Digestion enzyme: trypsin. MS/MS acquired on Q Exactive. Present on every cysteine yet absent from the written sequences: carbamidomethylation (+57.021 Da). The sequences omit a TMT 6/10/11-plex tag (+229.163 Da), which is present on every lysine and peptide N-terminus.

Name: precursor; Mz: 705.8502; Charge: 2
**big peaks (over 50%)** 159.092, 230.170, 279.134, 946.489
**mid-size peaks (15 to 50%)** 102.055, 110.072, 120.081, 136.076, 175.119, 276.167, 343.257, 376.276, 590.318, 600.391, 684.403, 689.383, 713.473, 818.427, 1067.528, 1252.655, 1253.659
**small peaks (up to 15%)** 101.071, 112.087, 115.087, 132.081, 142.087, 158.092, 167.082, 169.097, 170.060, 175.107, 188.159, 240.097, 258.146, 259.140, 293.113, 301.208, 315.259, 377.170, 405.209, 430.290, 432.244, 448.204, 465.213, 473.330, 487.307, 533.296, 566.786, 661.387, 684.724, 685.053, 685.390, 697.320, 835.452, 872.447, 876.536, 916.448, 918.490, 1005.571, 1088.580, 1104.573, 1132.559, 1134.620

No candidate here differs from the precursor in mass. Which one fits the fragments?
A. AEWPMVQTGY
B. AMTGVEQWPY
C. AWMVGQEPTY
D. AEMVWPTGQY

B, that is, AMTGVEQWPY. Counting the matched b and y ions gives 1 for A, 10 for B, 1 for C and 1 for D.

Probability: 99%
Labelled peaks: 101.071 -> immonium Q; 102.055 -> immonium E; 136.076 -> immonium Y; 159.092 -> immonium W; 230.170 -> cleaved tag; 258.146 -> TGV internal; 279.134 -> y_2; 301.208 -> b_1; 432.244 -> b_2; 465.213 -> y_3; 533.296 -> b_3; 590.318 -> b_4; 661.387 -> a_5; 689.383 -> b_5; 818.427 -> b_6; 918.490 -> a_7; 946.489 -> b_7; 1104.573 -> a_8; 1132.559 -> b_8